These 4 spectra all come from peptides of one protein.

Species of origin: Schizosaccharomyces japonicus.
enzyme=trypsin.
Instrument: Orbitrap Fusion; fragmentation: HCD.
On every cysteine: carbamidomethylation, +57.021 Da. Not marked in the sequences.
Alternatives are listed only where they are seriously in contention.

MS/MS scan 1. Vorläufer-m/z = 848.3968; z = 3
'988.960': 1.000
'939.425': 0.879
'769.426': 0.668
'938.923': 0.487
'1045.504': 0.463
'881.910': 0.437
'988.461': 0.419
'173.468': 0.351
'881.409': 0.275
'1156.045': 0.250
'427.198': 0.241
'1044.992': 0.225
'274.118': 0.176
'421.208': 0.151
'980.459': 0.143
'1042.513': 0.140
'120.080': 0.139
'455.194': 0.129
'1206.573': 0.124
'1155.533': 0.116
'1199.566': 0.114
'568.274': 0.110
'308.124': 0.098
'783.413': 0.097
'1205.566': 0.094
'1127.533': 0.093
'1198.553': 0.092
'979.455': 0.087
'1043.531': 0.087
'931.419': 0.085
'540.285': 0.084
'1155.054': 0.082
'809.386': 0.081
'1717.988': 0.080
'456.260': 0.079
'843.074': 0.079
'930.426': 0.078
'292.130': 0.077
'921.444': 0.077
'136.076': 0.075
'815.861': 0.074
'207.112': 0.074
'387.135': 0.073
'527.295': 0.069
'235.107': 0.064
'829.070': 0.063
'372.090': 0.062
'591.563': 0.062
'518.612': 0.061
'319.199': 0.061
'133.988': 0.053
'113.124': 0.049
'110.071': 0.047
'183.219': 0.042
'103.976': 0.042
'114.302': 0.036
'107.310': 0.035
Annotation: 110.071 (imm(H)), 120.080 (imm(F)), 136.076 (imm(Y)), 207.112 (a2), 235.107 (b2), 274.118 (b3-H2O), 292.130 (b3), 308.124 (internal SGY), 319.199 (y3), 421.208 (internal SGYL), 427.198 (a4), 455.194 (b4), 456.260 (y4), 527.295 (y5), 540.285 (a5), 568.274 (b5), 783.413 (y8), 809.386 (y14^2+), 881.409 (y16^2+), 881.910 (y16^2+ 13C), 930.426 (y17-NH3^2+), 938.923 (y17^2+), 939.425 (y17^2+ 13C), 979.455 (y18-H2O^2+), 988.461 (y18^2+), 1042.513 (y10), 1044.992 (y19^2+), 1155.054 (y21^2+), 1198.553 (y22^2+), 1205.566 (y11), 1206.573 (y11 13C)
ID: FSGYLVDGSFQHYCVANAAHATK
Confidence: 0.99

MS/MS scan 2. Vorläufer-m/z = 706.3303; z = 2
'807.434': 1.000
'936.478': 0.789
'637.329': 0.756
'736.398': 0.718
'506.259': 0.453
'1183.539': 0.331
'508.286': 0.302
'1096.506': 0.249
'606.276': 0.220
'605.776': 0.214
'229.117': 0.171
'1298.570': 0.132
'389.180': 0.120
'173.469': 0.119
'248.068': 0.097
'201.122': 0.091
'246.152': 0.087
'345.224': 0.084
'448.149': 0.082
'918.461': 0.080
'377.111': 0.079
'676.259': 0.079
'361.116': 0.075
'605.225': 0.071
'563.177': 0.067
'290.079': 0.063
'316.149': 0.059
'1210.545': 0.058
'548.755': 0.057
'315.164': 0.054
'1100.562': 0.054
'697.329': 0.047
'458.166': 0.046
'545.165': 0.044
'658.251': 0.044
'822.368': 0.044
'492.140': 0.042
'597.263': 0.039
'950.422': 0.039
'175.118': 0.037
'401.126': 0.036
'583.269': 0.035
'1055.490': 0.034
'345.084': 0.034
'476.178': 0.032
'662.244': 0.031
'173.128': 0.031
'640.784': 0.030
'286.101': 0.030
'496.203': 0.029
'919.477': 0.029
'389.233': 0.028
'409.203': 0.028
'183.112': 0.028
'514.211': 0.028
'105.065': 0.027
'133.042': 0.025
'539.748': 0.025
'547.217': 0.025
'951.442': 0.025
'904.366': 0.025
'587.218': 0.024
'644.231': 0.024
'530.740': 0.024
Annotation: 133.042 (imm(C(cam))), 175.118 (y1), 201.122 (a2), 229.117 (b2), 246.152 (y2), 248.068 (internal SC), 290.079 (internal CE), 316.149 (b3), 345.224 (y3), 361.116 (internal CEA), 377.111 (internal SCE), 448.149 (internal SCEA), 458.166 (b4-H2O), 476.178 (b4), 492.140 (internal DSCE), 508.286 (y4), 539.748 (y9-H2O^2+), 548.755 (y9^2+), 583.269 (y10-H2O^2+), 587.218 (b5-H2O), 605.225 (b5), 637.329 (y5), 640.784 (y11-H2O^2+), 658.251 (b6-H2O), 676.259 (b6), 697.329 (p-H2O^2+), 736.398 (y6), 807.434 (y7), 904.366 (b8), 918.461 (y8-H2O), 936.478 (y8), 1096.506 (y9), 1183.539 (y10), 1298.570 (y11)
ID: LDSCEAVEYVAR
Confidence: 0.99

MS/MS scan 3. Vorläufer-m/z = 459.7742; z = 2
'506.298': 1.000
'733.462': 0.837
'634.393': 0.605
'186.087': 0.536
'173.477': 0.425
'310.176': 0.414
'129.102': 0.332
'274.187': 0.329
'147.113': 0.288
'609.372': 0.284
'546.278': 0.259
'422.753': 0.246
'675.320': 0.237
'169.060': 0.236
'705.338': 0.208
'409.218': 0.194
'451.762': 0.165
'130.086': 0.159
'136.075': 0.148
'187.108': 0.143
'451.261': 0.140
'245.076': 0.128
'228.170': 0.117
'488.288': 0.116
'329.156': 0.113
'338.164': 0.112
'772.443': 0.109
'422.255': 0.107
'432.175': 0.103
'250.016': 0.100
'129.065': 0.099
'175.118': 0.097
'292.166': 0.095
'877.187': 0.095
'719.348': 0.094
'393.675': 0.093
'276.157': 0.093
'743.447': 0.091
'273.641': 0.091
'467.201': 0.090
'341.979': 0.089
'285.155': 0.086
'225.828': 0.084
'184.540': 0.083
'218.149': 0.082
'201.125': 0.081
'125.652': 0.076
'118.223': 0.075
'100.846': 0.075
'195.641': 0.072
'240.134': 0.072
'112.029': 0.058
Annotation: 129.102 (y1-H2O), 130.086 (y1-NH3), 136.075 (imm(Y)), 147.113 (y1), 169.060 (b2-NH3), 186.087 (b2), 228.170 (internal VK), 285.155 (b3), 292.166 (y2-H2O), 310.176 (y2), 422.753 (y7-NH3^2+), 451.261 (p-NH3^2+), 488.288 (y4-H2O), 506.298 (y4), 609.372 (b6), 634.393 (y5), 733.462 (y6)
ID: GQVKPVYK
Confidence: 0.99

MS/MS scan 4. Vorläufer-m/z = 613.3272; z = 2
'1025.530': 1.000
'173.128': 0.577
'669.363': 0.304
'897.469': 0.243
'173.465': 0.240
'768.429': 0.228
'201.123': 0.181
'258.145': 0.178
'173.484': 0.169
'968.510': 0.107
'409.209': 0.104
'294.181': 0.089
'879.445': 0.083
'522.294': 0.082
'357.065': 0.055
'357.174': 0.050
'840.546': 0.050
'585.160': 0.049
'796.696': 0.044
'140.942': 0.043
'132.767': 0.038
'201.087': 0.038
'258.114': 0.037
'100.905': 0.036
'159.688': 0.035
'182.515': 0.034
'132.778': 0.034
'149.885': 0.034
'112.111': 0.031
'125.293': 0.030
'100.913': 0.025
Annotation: 173.128 (a2), 201.087 (internal AE), 201.123 (b2), 258.145 (b3), 294.181 (y2), 357.174 (internal GAEV), 409.209 (y3), 522.294 (y4), 669.363 (y5), 768.429 (y6), 897.469 (y7), 968.510 (y8), 1025.530 (y9)
ID: SLGAEVFLDFK
Confidence: 0.99

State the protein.
alcohol dehydrogenase (SJAG_01414, B6K422).

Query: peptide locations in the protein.
FSGYLVDGSFQHYCVANAAHATK (119-141), SLGAEVFLDFK (215-225), LDSCEAVEYVAR (302-313), GQVKPVYK (314-321).

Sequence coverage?
54 of 350 residues; coverage 15%.